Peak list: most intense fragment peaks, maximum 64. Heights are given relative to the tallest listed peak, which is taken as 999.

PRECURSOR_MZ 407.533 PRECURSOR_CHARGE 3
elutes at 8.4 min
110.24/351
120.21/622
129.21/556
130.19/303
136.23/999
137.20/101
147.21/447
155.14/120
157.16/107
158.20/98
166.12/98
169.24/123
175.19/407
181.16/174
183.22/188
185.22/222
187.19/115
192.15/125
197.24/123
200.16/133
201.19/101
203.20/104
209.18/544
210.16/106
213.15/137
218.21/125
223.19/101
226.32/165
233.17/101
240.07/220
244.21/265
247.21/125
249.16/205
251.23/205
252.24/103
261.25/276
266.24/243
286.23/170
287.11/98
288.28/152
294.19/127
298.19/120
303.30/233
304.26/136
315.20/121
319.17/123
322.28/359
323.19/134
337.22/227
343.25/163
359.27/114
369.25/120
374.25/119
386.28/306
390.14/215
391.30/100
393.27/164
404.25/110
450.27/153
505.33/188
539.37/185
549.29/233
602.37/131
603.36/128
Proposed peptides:
1. AHLASQYM(ox)QR (almost certain)
Mods: oxidation on M8
Monoisotopic mass: 1219.5768 Da
Backbone bonds with an ion: 6 of 9
Source protein: Polyadenylate-binding protein (LOC412602, A0A7M7LMV6)
Protein's organism: Apis mellifera
Precursor neutral mass: 1219.577 Da
Interpreted peaks:
110.24: H immonium
136.23: Y immonium
175.19: y1
181.16: a2
209.18: b2
303.30: y2
322.28: b3
386.28: b7²⁺
393.27: b4
450.27: y3 or y7²⁺

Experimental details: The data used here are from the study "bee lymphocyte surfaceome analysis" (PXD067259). Species: Apis mellifera. Conditions of this sample: material: hemocytes; extract: cell-surface tryptic shaving peptides. The protein sample was treated with trypsin for digestion. The instrument was Orbitrap Exploris 240, and the fragmentation method was HCD. Fragment masses are of low resolution, good to about 0.5 m/z.